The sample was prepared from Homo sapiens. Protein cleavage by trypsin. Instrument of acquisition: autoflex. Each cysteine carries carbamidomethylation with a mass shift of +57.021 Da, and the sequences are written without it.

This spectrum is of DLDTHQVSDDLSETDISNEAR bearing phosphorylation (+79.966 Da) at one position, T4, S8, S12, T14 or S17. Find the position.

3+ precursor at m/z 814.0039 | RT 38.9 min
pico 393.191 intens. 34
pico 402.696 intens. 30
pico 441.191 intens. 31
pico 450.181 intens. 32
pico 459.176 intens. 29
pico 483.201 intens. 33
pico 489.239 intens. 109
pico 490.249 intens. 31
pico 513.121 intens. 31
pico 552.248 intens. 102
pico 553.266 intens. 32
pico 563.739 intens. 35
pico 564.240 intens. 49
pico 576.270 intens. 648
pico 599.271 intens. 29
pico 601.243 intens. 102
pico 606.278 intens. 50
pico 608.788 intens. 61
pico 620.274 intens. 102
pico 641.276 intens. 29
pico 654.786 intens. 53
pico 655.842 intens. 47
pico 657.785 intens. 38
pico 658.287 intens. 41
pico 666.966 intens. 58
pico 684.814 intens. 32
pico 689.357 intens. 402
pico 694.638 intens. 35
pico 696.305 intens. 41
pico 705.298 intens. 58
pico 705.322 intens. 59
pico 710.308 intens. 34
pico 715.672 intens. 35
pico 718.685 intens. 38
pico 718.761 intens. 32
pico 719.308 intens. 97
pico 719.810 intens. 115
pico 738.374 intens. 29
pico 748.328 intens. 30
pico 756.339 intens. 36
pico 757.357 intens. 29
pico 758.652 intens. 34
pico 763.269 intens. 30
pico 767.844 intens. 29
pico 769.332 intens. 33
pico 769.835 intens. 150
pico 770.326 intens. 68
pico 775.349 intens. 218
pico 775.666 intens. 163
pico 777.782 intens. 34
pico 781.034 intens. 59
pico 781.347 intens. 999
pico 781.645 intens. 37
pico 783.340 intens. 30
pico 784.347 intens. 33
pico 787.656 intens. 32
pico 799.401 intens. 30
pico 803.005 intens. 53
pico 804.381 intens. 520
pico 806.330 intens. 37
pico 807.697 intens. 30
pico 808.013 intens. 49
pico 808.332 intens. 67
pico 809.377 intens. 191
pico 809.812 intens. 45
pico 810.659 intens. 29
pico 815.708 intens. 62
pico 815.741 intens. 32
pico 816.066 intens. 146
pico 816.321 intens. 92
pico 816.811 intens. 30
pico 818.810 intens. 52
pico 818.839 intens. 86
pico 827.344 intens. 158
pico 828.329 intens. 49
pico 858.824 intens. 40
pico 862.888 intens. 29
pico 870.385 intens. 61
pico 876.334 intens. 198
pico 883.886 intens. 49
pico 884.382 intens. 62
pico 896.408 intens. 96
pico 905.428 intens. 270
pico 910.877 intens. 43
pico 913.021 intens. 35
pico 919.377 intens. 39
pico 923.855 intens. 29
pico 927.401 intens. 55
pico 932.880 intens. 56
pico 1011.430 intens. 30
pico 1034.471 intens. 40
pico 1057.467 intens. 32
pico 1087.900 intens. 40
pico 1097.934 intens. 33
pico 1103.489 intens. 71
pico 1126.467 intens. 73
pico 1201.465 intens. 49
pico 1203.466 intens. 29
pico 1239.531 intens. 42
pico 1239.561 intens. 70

Modification at S12 explains y8 at 905.428 and y9 at 1034.471; modification at T14 does not. With the modification on S12 there is a fit to y10++ at 601.243, b11++ at 620.274 and b8 at 896.408; with it on S8 there is not. For y5 at 576.270, y6 at 689.357 and y7 at 804.381, S12 gives a match and placement on S17 gives none. DLDTHQVSDDLS(ph)ETDISNEAR, modified at S12.

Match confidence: very strong
Peak annotations:
y7++ 402.696
y4 489.239
S(ph)ETD internal 513.121
y10-H3PO4++ 552.248
b10++ 563.739
b5-H2O 564.240
y5 576.270
y10++ 601.243
y11-H3PO4++ 608.788
b11++ 620.274
b12-H3PO4++ 654.786
y11++ 657.785
y11++ isotope 658.287
y6 689.357
b6 710.308
b13-H3PO4++ 719.308
b13-H3PO4++ isotope 719.810
b14-H3PO4++ 769.835
y20+++ 775.666
parent-H3PO4+++ 781.347
y7 804.381
parent-H2O+++ 808.013
parent-NH3+++ 808.332
b7 809.377
b14-H2O++ 809.812
y14++ 816.321
b14++ 818.810
b15-H3PO4++ 827.344
b15++ 876.334
b16-H3PO4++ 883.886
b16-H3PO4++ isotope 884.382
b8 896.408
y8 905.428
b16-H2O++ 923.855
b17-H3PO4++ 927.401
b16++ 932.880
b9 1011.430
y9 1034.471
y19-H3PO4++ 1057.467
b19++ 1097.934
y10-H3PO4 1103.489
b10 1126.467
y10 1201.465
b11 1239.561